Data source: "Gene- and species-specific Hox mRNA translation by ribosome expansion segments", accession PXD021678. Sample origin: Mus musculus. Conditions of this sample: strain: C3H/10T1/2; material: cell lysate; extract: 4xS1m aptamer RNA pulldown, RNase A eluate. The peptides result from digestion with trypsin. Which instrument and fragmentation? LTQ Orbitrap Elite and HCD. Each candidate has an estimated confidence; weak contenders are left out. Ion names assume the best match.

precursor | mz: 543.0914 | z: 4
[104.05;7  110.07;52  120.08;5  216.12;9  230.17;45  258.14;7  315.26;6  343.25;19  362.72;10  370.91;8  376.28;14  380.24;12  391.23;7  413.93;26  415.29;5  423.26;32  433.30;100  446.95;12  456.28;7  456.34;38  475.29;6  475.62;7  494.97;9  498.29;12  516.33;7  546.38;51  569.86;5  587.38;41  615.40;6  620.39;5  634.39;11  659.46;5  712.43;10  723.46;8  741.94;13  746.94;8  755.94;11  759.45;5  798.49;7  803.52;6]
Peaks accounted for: 104.05 imm. M, 110.07 imm. H, 230.17 intact tag, 258.14 internal GSI, 315.26 a1, 343.25 b1, 362.72 b4++, 376.28 y1, 380.24 b6+++, 391.23 b5++, 415.29 y2-H2O, 423.26 b7+++, 433.30 y2, 456.28 b8+++, 456.34 b2, 475.29 b9+++, 475.62 b9+++ iso1, 546.38 y3, 569.86 b6++, 587.38 b3, 634.39 b7++, 659.46 y4, 712.43 b9++, 723.46 y10++, 746.94 b10-H2O++, 755.94 b10++, 803.52 y6
Sequences that fit:
* (+229.16)-LLMHGK(+229.16)EVGSIIGK(+229.16) | 0.99
Formula: C90[13C]12H176N21[15N]3O24S | Mass error: +1.9 ppm | Backbone bonds with an ion: 13 of 13 | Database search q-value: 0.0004 | Order not shown by the fragments: none